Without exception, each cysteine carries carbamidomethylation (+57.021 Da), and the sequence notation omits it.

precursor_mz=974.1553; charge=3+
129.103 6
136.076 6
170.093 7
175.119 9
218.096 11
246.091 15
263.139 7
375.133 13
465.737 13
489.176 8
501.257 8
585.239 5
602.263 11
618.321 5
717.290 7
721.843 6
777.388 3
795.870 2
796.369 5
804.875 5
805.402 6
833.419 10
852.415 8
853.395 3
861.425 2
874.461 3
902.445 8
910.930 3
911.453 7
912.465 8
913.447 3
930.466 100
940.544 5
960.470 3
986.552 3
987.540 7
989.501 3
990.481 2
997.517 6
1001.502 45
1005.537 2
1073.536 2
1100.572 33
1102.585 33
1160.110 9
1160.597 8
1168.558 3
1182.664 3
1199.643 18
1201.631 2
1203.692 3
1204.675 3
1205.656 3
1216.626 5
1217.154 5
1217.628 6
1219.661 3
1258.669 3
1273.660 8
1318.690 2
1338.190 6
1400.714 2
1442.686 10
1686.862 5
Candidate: NMENLDPLGIHTGESIVVAPSQTLNDR
Assignment confidence: 99%
Not ruled out: none
Mods: none | Elemental formula: C123H202N36O44S | Calculated mass: 2919.4396 Da | Error: +1.5 ppm | Species: Homo sapiens | Observed mass: 2919.444 Da
Marked peaks: 175.119: y1, 618.321: y5, 833.419: y7, 930.466: y8, 465.737: y8++, 1001.502: y9, 501.257: y9++, 1100.572: y10, 1199.643: y11, 1686.862: y16, 912.465: y17++, 997.517: y19++, 1102.585: y21++, 1160.110: y22++, 1216.626: y23++, 1273.660: y24++, 1338.190: y25++, 246.091: b2, 375.133: b3, 489.176: b4, 602.263: b5, 717.290: b6, 804.875: b15++, 861.425: b16++, 910.930: b17++, 960.470: b18++, 913.447: y8-NH3, 585.239: b5-NH3, 795.870: b15-H2O++, 796.369: b15-NH3++, 852.415: b16-H2O++, 902.445: b17-NH3++, 218.096: a2

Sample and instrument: The analysed material came from Homo sapiens. The fragmentation method was HCD.